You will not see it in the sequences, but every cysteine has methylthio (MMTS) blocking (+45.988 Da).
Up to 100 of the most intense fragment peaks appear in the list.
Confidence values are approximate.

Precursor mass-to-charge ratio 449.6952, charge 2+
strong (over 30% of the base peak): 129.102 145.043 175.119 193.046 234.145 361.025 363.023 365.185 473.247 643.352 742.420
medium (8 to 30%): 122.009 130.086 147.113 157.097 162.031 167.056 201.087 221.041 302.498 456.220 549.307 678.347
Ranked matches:
* CAEAIMSK | 0.98
Modifications: only the fixed ones
Monoisotopic mass: 897.3758 Da
Precursor mass error: +0.0 ppm
Backbone bonds with an ion: 5 of 7
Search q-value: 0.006
Organism: Caenorhabditis elegans
Measured neutral mass: 897.376 Da
Residues whose order the peaks leave open: C1-A2, A4-I5
Ions assigned:
* 129.102 = y1-H2O
* 193.046 = a2
* 234.145 = y2
* 365.185 = y3
* 221.041 = b2
* 549.307 = y5
* 122.009 = a1
* 147.113 = y1
* 678.347 = y6
* 130.086 = y1-NH3

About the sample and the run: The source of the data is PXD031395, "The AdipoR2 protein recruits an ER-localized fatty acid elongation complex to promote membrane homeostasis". Organisms in this study: Caenorhabditis elegans and Homo sapiens. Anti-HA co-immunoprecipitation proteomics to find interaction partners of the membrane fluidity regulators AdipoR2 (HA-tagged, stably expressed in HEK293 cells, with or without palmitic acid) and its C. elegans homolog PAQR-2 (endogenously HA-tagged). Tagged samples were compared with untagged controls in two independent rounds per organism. The sample: material: whole worms; extract: anti-HA immunoprecipitate; method: Q Exactive HF, HCD. Protease for the digest: trypsin. Fragmentation by HCD.